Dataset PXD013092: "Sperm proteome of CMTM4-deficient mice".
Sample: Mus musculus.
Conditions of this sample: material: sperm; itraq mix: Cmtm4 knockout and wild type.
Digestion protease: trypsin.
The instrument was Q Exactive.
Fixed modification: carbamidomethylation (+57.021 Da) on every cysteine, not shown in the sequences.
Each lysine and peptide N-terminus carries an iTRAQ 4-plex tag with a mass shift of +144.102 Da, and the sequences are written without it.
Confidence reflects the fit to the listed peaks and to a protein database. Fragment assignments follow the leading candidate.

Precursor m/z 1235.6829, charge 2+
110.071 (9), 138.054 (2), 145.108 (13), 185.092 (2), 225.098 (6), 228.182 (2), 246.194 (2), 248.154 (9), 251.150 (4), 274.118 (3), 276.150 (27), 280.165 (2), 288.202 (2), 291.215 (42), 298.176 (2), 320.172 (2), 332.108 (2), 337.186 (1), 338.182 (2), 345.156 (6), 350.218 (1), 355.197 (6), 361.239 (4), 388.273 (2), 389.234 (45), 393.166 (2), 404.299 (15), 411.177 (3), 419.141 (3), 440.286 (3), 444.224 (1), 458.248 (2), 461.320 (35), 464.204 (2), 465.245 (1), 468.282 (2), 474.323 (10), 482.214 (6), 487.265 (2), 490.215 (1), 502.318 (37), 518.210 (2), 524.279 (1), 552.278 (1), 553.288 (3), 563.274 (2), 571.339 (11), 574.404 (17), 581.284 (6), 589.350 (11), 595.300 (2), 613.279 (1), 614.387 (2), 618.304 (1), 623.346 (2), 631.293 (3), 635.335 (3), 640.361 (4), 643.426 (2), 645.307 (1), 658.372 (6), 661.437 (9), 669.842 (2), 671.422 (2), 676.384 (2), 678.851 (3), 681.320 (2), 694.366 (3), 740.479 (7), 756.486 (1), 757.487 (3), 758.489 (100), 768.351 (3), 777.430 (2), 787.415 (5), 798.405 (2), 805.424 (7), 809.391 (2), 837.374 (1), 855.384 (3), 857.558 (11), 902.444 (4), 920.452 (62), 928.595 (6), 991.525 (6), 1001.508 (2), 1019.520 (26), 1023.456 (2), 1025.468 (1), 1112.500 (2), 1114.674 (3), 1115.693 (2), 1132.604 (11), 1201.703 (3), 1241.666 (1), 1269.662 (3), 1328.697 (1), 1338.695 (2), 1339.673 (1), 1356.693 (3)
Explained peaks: 291.215: y1 | 404.299: y2 | 461.320: y3 | 574.404: y4 | 661.437: y5 | 758.489: y6 | 857.558: y7 | 928.595: y8 | 1114.674: y9 | 1201.703: y10 | 276.150: b1 | 389.234: b2 | 502.318: b3 | 589.350: b4 | 676.384: b5 | 805.424: b6 | 920.452: b7 | 1019.520: b8 | 1132.604: b9 | 1269.662: b10 | 635.335: b10++ | 1356.693: b11 | 678.851: b11++ | 643.426: y5-H2O | 740.479: y6-H2O | 571.339: b4-H2O | 658.372: b5-H2O | 787.415: b6-H2O | 902.444: b7-H2O | 1001.508: b8-H2O | 1338.695: b11-H2O | 669.842: b11-H2O++ | 798.405: b13-H2O++ | 248.154: a1 | 361.239: a2 | 474.323: a3 | 777.430: a6 | 991.525: a8 | 1241.666: a10 | 1328.697: a11 | 185.092: int PS | 225.098: int HS | 251.150: int LH | 274.118: int SW | 280.165: int PSL-H2O | 298.176: int PSL | 320.172: int LHS-H2O | 332.108: int SED | 338.182: int LHS | 345.156: int SWA | 350.218: int VLH | 355.197: int AVPS | 393.166: int HSW-H2O | 411.177: int HSW | 419.141: int SSED | 444.224: int SWAV | 465.245: int DVLH | 468.282: int PSLGL | 482.214: int HSWA | 110.071: imm H | 145.108: tag ion
Interpretation: MLISSEDVLHSWAVPSLGLK - 99%
Elemental formula: C107[13C]6H184N26[15N]2O31S
Monoisotopic mass: 2469.3545 Da
Error: -1.3 ppm
Intensity explained: 88%
Bond coverage: 19 of 19